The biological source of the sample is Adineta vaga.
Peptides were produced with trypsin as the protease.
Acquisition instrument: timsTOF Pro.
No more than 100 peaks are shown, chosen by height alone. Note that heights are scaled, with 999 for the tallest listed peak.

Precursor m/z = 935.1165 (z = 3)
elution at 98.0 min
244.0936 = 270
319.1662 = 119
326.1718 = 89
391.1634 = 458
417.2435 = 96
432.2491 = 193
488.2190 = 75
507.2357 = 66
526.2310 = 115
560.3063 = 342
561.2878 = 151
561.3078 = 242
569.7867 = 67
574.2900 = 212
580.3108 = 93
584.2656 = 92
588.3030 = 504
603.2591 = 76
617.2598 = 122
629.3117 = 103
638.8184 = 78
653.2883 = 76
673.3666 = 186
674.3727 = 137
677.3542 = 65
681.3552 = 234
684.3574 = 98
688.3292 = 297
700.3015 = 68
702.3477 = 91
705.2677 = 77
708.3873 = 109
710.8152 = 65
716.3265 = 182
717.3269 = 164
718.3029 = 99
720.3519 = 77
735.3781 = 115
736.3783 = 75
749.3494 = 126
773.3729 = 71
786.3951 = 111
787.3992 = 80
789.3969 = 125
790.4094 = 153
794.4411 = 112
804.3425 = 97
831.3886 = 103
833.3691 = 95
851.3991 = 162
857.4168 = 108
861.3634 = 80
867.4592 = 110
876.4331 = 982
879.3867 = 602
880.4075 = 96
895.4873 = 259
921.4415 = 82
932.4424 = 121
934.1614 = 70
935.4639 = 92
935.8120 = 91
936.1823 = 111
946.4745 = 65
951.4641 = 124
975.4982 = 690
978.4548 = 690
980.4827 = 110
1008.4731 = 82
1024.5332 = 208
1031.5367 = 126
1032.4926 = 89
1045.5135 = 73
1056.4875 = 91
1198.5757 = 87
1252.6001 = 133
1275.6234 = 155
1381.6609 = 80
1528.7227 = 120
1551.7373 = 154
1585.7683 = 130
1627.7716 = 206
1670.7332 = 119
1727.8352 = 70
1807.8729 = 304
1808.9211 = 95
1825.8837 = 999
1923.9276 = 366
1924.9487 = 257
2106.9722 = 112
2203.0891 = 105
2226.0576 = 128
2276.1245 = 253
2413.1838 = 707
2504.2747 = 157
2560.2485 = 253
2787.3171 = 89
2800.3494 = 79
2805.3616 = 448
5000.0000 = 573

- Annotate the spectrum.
  1825.8837  y16+
876.4331  y8+
2413.1838  y21+
975.4982  y9+
978.4548  b8+
879.3867  b7+
588.3030  int PEVYV
391.1634  b3+
1807.8729  y16-H2O+
688.3292  a6+
244.0936  b2+
2560.2485  y22+
574.2900  int PTVFE
1627.7716  y14+
432.2491  y4+
716.3265  b6+
717.3269  b6+ M+1
851.3991  a7+
1275.6234  b11+
1551.7373  b13+
561.2878  y5+
1252.6001  y11+
2226.0576  b19-NH3+
789.3969  y7+
617.2598  b5+
1528.7227  y13+
319.1662  y3+
326.1718  int PEV
1198.5757  y21-NH3++
1381.6609  y12+
488.2190  b4+
569.7867  y10++

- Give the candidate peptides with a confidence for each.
  DQFPEVYVPTVFENYVSDIEIDGK
Chance of being right: 0.99